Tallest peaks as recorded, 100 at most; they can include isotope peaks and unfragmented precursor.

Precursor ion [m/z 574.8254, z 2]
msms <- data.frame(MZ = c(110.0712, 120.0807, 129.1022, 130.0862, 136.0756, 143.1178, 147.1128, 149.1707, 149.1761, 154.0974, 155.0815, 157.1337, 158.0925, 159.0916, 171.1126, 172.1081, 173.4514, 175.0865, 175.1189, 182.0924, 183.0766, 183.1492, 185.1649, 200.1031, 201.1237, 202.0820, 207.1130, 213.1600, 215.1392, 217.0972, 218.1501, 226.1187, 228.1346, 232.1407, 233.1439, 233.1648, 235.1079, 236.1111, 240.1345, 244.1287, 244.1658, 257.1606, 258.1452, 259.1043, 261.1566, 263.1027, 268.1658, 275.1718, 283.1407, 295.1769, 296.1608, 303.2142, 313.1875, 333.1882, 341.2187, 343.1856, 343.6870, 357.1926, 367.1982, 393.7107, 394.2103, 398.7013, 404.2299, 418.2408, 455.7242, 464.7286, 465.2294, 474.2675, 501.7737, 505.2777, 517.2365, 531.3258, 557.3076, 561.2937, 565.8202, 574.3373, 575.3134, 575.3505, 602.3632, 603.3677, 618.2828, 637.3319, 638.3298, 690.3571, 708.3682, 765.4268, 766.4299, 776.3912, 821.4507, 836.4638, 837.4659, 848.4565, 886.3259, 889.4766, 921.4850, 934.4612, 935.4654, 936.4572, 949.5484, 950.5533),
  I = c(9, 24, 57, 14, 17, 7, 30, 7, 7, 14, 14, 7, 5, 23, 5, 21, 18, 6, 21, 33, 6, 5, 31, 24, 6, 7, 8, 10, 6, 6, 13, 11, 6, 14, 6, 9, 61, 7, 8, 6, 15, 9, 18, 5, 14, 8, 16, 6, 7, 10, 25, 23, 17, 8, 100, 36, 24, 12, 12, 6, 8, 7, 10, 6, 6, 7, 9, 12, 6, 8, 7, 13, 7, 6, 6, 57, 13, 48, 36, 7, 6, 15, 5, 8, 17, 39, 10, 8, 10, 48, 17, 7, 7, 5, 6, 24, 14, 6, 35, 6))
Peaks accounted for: 147.1128: y1 | 303.2142: y2 | 418.2408: y3 | 531.3258: y4 | 602.3632: y5 | 765.4268: y6 | 836.4638: y7 | 949.5484: y8 | 200.1031: b2 | 313.1875: b3 | 501.7737: b9 2+ | 129.1022: y1-H2O | 130.0862: y1-NH3 | 182.0924: b2-H2O | 183.0766: b2-NH3 | 295.1769: b3-H2O | 296.1608: b3-NH3 | 367.1982: b4-NH3 | 172.1081: a2 | 565.8202: parent-H2O 2+ | 136.0756: imm(Y) | 603.3677: y5 isotope | 766.4299: y6 isotope | 837.4659: y7 isotope | 950.5533: y8 isotope
Possible identities:
#1 QAIAYAIDRK (0.99)
Mods: none
Chemical formula: C51H85N15O15
Calculated mass: 1147.6350 Da
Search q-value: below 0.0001
From protein: ABC transporter, substrate-binding protein, family 5 (HMPREF0397_0770, D5RC35)
Stretches of unproven order: Q1-A2

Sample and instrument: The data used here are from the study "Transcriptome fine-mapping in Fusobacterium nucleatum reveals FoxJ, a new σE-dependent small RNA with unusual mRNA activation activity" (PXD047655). This one is from Fusobacterium nucleatum subsp. nucleatum ATCC 23726. Sample conditions: strain: ATCC 23726; material: cells; genome: NZ_CP028109.1. Proteolysis was carried out with trypsin. Acquisition: HCD on Orbitrap Fusion.